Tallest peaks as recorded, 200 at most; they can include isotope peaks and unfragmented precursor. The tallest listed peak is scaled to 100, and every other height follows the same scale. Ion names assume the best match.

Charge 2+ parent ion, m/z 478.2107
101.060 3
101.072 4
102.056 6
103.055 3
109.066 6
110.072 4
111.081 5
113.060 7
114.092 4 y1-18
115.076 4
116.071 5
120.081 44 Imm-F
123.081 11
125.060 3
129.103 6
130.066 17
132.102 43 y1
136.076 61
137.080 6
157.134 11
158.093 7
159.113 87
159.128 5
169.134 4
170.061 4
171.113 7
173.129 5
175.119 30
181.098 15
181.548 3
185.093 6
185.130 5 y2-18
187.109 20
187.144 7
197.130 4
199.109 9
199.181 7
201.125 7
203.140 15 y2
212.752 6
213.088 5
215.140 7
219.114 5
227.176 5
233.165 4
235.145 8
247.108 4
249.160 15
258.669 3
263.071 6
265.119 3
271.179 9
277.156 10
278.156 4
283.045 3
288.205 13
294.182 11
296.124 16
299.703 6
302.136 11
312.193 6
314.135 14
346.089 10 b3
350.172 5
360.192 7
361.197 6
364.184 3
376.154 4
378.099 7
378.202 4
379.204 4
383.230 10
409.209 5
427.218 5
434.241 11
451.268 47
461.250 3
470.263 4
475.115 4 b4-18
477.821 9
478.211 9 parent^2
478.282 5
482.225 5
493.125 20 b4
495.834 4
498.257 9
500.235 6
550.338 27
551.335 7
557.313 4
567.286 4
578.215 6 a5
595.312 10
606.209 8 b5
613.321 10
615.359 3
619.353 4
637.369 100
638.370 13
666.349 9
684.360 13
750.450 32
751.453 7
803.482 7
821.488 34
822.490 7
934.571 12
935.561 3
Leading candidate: DDDM[Oxidation]LFAL (0.90)
Elemental formula: C41H62N8O16S; Monoisotopic mass: 954.4004 Da; Share of listed intensity explained: 14%; Bond coverage: 5 of 7; Protein: Target of Myb1 membrane trafficking protein (TOM1, O60784); Protein's organism: Homo sapiens; Residues the ladder does not order: none

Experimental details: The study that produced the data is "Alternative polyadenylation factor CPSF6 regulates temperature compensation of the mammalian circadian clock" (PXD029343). Species of origin: Homo sapiens. Cells lysed in 4% SDS, reduced/alkylated, acetone-precipitated, LysC/trypsin digested, SDB-RPS StageTip cleanup; 120-min gradient on 50-cm C18 column, nanoLC 1200 coupled to Q Exactive HF-X, data-dependent top-15, label-free quantification. Digest: trypsin. Fragmentation: HCD.